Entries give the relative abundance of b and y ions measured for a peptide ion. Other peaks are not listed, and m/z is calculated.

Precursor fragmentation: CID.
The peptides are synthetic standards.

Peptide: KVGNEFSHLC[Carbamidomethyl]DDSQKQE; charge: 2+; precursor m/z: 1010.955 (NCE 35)
> moz=285.192 | ab=150 | ion=b3
> moz=404.214 | ab=100 | ion=y3
> moz=505.198 | ab=50 | ion=y8(2+)
> moz=528.278 | ab=150 | ion=b5
> moz=619.305 | ab=400 | ion=y5
> moz=644.293 | ab=200 | ion=b11(2+)
> moz=675.346 | ab=150 | ion=b6
> moz=701.806 | ab=100 | ion=b12(2+)
> moz=734.332 | ab=200 | ion=y6
> moz=747.320 | ab=100 | ion=y12(2+)
> moz=762.378 | ab=150 | ion=b7
> moz=809.352 | ab=200 | ion=b14(2+)
> moz=811.841 | ab=899 | ion=y13(2+)
> moz=849.358 | ab=150 | ion=y7
> moz=873.399 | ab=400 | ion=b15(2+)
> moz=897.373 | ab=150 | ion=y15(2+)
> moz=899.437 | ab=200 | ion=b8
> moz=937.429 | ab=999 | ion=b16(2+)
> moz=946.908 | ab=949 | ion=y16(2+)
> moz=1122.473 | ab=200 | ion=y9
> moz=1172.552 | ab=100 | ion=b10
> moz=1259.532 | ab=100 | ion=y10
> moz=1287.579 | ab=350 | ion=b11
> moz=1346.564 | ab=100 | ion=y11
> moz=1402.606 | ab=350 | ion=b12
> moz=1493.633 | ab=100 | ion=y12
> moz=1617.696 | ab=150 | ion=b14

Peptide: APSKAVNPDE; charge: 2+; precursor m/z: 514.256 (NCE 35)
> moz=169.097 | ab=30 | ion=b2
> moz=256.129 | ab=10 | ion=b3
> moz=263.087 | ab=50 | ion=y2
> moz=360.140 | ab=859 | ion=y3
> moz=383.216 | ab=50 | ion=b8(2+)
> moz=384.224 | ab=30 | ion=b4
> moz=386.695 | ab=20 | ion=y7(2+)
> moz=430.211 | ab=20 | ion=y8(2+)
> moz=440.730 | ab=839 | ion=b9(2+)
> moz=455.261 | ab=80 | ion=b5
> moz=474.183 | ab=500 | ion=y4
> moz=478.738 | ab=310 | ion=y9(2+)
> moz=554.330 | ab=569 | ion=b6
> moz=573.251 | ab=30 | ion=y5
> moz=644.289 | ab=90 | ion=y6
> moz=668.373 | ab=999 | ion=b7
> moz=765.425 | ab=20 | ion=b8
> moz=772.384 | ab=40 | ion=y7
> moz=859.416 | ab=150 | ion=y8
> moz=880.452 | ab=150 | ion=b9

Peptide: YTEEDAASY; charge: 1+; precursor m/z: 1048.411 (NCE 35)
> moz=394.161 | ab=20 | ion=b3
> moz=523.203 | ab=100 | ion=b4
> moz=526.214 | ab=30 | ion=y5
> moz=638.230 | ab=250 | ion=b5
> moz=655.257 | ab=80 | ion=y6
> moz=709.268 | ab=310 | ion=b6
> moz=780.305 | ab=999 | ion=b7
> moz=784.300 | ab=60 | ion=y7
> moz=867.337 | ab=819 | ion=b8
> moz=885.347 | ab=10 | ion=y8